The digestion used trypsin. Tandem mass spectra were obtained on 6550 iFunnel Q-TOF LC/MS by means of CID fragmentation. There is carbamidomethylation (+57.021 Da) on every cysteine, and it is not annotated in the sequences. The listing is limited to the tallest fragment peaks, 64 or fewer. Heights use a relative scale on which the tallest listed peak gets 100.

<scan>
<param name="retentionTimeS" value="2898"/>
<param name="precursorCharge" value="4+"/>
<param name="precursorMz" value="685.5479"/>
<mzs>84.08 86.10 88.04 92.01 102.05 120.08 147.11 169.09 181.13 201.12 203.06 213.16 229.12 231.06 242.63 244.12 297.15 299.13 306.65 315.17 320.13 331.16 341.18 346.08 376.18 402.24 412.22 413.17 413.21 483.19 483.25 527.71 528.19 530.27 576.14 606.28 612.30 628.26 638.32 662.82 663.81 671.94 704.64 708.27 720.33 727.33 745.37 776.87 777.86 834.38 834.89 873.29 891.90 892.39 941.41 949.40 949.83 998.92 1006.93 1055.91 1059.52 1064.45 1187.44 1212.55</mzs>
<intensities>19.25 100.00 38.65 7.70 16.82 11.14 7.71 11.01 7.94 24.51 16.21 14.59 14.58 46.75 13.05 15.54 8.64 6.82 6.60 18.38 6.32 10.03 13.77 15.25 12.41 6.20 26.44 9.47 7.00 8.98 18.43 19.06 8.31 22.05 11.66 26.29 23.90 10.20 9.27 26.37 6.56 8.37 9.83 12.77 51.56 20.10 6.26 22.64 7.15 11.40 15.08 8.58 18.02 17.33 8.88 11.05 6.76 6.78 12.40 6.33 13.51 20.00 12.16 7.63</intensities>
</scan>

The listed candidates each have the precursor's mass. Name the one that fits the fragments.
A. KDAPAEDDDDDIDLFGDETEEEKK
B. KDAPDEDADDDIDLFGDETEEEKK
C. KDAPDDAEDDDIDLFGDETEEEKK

(A)
b and y ions that find a matching peak: 18 for A, 12 for B and 12 for C.

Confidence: 0.99
Fragment annotation:
- immonium L/I, 86.10
- y12++, 720.33
- internal-DD, 231.06
- b4, 412.22
- y11++, 662.82
- y10++, 606.28
- internal-DI-CO, 201.12
- b6, 612.30
- y13++, 776.87
- b7, 727.33
- y18++, 1064.45
- immonium K-NH3, 84.08
- b10-H2O++, 527.71
- b5, 483.25
- b3, 315.17
- y15++, 891.90
- immonium E, 102.05
- b2, 244.12
- y14++ 13C, 834.89
- internal-DI, 229.12
- b13++, 708.27
- y17++, 1006.93
- b11, 1187.44
- y14++, 834.38
- immonium F, 120.08
- y16++, 949.40
- b8-NH3++, 413.17
- b3-H2O, 297.15
- b10-NH3++, 528.19
- b6++, 306.65
- y18-NH3++, 1055.91
- y6-H2O, 745.37